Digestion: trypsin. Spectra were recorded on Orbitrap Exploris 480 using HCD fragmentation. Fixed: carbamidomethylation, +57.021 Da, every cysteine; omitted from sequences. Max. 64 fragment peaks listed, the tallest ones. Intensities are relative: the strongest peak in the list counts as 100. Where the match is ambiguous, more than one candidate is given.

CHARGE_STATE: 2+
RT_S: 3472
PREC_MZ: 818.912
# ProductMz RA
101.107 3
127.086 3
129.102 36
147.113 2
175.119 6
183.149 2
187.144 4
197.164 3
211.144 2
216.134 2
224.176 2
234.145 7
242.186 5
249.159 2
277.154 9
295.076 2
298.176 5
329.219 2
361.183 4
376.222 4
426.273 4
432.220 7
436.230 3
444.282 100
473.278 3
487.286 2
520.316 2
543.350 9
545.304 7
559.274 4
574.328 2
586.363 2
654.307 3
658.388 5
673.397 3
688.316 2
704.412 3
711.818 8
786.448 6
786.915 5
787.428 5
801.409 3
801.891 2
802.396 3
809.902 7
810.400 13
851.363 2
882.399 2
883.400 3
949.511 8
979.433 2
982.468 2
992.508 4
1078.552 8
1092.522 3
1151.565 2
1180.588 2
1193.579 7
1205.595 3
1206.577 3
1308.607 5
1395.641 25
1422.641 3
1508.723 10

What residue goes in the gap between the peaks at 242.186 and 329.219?
The gap is 87.033, which matches serine (S), residue mass 87.032.

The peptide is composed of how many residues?
A total of 14 residues.

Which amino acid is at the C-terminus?
Arginine (R).

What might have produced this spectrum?
KLSDDEYQIIAGER
ID confidence: 99%

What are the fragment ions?
1395.641 [y12+], 810.400 [precursor-NH3++], 1508.723 [y13+], 1078.552 [y9+], 949.511 [y8+], 809.902 [precursor-H2O++], 432.220 [y4+], 1193.579 [y10+], 545.304 [y5+], 175.119 [y1+], 786.448 [y7+], 242.186 [b2+], 658.388 [y6+], 1308.607 [y11+], 426.273 [int. QIIA], 361.183 [y3+], 559.274 [b5+], 1092.522 [b9+], 101.107 [a1+], 1205.595 [b10+], 979.433 [b8+], 224.176 [b2-H2O+], 688.316 [b6+], 329.219 [b3+]

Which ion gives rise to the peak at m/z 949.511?
That's y8+ at m/z 949.511, in other words the last 8 residues (YQIIAGER), charge 1+.

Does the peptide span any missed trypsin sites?
missed=1; after K1.